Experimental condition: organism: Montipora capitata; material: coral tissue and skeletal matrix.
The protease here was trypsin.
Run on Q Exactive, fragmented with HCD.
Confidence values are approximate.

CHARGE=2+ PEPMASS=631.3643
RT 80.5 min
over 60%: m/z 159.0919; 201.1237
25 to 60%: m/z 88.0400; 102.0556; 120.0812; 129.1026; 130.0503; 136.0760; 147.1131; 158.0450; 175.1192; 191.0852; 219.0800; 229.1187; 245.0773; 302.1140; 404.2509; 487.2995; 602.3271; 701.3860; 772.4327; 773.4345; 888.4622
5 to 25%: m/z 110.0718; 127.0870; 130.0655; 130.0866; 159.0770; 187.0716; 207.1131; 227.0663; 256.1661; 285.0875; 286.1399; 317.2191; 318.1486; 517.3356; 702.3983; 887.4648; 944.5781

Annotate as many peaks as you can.
y1 = 147.1131 | y3 = 317.2191 | y4 = 404.2509 | y5 = 517.3356 | y9 = 944.5781 | b2 = 219.0800 | b3 = 318.1486 | y1-18 = 129.1026 | y1-17 = 130.0866 | a2 = 191.0852

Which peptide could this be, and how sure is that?
M(ox)AVSNILISGLK [0.99]

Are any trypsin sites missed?
No.

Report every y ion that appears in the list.
y1, y3, y4, y5 and y9.

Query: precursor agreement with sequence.
Calc. m/z 631.3629, error +2.3 ppm.